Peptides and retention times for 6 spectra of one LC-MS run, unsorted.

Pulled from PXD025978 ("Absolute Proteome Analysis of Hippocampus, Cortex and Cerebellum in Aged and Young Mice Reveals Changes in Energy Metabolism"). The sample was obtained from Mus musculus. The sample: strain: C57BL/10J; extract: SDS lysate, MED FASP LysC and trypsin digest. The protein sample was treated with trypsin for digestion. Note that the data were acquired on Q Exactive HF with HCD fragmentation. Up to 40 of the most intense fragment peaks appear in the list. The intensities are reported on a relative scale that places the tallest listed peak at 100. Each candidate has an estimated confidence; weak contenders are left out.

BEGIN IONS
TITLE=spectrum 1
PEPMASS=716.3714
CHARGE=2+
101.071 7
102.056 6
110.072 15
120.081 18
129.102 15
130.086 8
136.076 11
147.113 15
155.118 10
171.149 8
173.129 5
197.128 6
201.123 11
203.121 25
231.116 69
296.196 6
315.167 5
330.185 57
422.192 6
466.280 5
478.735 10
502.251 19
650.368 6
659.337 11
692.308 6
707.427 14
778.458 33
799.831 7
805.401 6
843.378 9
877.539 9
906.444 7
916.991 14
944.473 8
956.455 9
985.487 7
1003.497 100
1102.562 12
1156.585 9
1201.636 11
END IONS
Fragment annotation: 147.11 is y1 | 692.31 is y6 | 805.40 is y7 | 906.44 is y8 | 1003.50 is y9 | 502.25 is y9++ | 1102.56 is y10 | 1201.64 is y11 | 231.12 is b2 | 330.19 is b3 | 129.10 is y1-H2O | 130.09 is y1-NH3 | 201.12 is y2-NH3 | 985.49 is y9-H2O | 203.12 is a2 | 197.13 is internal VP | 296.20 is internal VVP | 102.06 is E immonium
Rank 1: VMVVPTLSEEEAK, probability 99%
RT: 72.6 min

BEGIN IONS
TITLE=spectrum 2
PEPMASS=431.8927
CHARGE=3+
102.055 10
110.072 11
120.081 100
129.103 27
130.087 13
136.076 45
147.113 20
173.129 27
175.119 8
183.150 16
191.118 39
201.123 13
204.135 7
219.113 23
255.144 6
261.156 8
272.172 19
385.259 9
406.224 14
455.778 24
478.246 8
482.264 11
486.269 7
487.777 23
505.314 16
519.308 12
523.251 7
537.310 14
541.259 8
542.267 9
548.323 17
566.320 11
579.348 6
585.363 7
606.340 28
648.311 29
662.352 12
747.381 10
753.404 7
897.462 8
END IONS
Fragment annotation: 147.11 is y1 | 406.22 is y3 | 519.31 is y4 | 606.34 is y5 | 753.40 is y6 | 897.46 is y8 | 542.27 is y10++ | 541.26 is b6 | 129.10 is y1-H2O | 130.09 is y1-NH3 | 523.25 is b6-H2O | 183.15 is a2 | 102.06 is E immonium | 120.08 is F immonium
Rank 1: PLGEGSFSICRK, probability 99%
RT: 53.7 min

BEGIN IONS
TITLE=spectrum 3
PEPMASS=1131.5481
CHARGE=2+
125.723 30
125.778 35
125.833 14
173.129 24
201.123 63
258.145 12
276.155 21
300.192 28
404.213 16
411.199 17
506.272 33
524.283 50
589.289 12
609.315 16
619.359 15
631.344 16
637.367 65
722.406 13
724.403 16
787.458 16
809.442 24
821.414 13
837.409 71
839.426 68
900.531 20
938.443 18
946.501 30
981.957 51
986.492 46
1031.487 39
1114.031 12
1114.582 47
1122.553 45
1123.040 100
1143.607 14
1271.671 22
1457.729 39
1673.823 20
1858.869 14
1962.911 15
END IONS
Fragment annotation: 276.16 is y2 | 404.21 is y3 | 631.34 is y5 | 900.53 is y7 | 1143.61 is y9 | 1271.67 is y10 | 1457.73 is y12 | 1673.82 is y14 | 837.41 is y14++ | 938.44 is y16++ | 1962.91 is y17 | 981.96 is y17++ | 1031.49 is y18++ | 201.12 is b2 | 300.19 is b3 | 589.29 is b6 | 1858.87 is b17 | 258.15 is y2-H2O | 173.13 is a2 | 1122.55 is precursor-H2O++ | 1123.04 is precursor-NH3++
Rank 1: SLVSSDSEGEQNELRNLQEK, probability 99%
RT: 56.6 min

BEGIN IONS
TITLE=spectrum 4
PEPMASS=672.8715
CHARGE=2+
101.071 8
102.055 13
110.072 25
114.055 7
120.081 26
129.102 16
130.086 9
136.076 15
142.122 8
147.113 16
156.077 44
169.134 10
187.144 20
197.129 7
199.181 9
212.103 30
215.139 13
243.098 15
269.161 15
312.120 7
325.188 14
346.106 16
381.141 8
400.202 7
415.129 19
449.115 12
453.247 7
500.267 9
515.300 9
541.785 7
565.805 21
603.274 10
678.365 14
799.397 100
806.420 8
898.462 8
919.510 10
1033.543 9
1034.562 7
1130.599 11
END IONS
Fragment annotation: 156.08 is y1 | 269.16 is y2 | 515.30 is y4 | 678.37 is y5 | 806.42 is y6 | 919.51 is y7 | 1033.54 is y8 | 1130.60 is y9 | 565.81 is y9++ | 215.14 is b2 | 197.13 is b2-H2O | 187.14 is a2 | 325.19 is internal PNL | 453.25 is internal PNLQ | 101.07 is Q immonium | 110.07 is H immonium | 120.08 is F immonium | 136.08 is Y immonium
Rank 1: LTPNLQYFVLH, probability 99%
RT: 100.0 min

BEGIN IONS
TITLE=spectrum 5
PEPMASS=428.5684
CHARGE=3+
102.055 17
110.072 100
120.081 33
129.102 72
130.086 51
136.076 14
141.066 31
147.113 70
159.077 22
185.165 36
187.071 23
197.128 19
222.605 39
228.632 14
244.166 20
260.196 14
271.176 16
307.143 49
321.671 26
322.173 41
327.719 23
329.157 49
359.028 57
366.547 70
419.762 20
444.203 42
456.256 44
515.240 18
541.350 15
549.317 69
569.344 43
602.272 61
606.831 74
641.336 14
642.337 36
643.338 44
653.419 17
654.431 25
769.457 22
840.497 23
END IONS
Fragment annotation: 147.11 is y1 | 307.14 is y3 | 444.20 is y4 | 222.61 is y4++ | 515.24 is y5 | 602.27 is y6 | 549.32 is y10++ | 366.55 is y10+++ | 606.83 is y11++ | 187.07 is b2 | 456.26 is b4 | 228.63 is b4++ | 569.34 is b5 | 769.46 is b7 | 840.50 is b8 | 129.10 is y1-H2O | 130.09 is y1-NH3 | 159.08 is a2 | 541.35 is a5 | 110.07 is H immonium
Rank 1: ADLRIISAHGCK, probability 99%
RT: 51.8 min

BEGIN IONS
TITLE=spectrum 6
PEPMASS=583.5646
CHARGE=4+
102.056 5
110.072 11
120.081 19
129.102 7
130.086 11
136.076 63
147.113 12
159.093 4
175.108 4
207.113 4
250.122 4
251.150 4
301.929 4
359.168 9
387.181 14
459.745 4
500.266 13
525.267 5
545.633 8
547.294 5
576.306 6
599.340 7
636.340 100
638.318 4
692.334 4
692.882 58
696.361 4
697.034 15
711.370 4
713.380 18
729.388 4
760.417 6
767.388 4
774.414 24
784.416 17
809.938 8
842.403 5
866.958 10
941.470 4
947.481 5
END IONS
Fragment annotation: 147.11 is y1 | 250.12 is y2 | 387.18 is y3 | 500.27 is y4 | 599.34 is y5 | 713.38 is y6 | 784.42 is y7 | 947.48 is y8 | 359.17 is b3 | 636.34 is b11++ | 692.88 is b12++ | 774.41 is b13++ | 809.94 is b14++ | 866.96 is b15++ | 129.10 is y1-H2O | 130.09 is y1-NH3 | 767.39 is y7-NH3 | 251.15 is internal IH | 110.07 is H immonium | 136.08 is Y immonium
Rank 1: SRN(deam)NILRTSLDLYANVIHCK, probability 90%; else SRNN(deam)ILRTSLDLYANVIHCK, probability 5%
RT: 93.9 min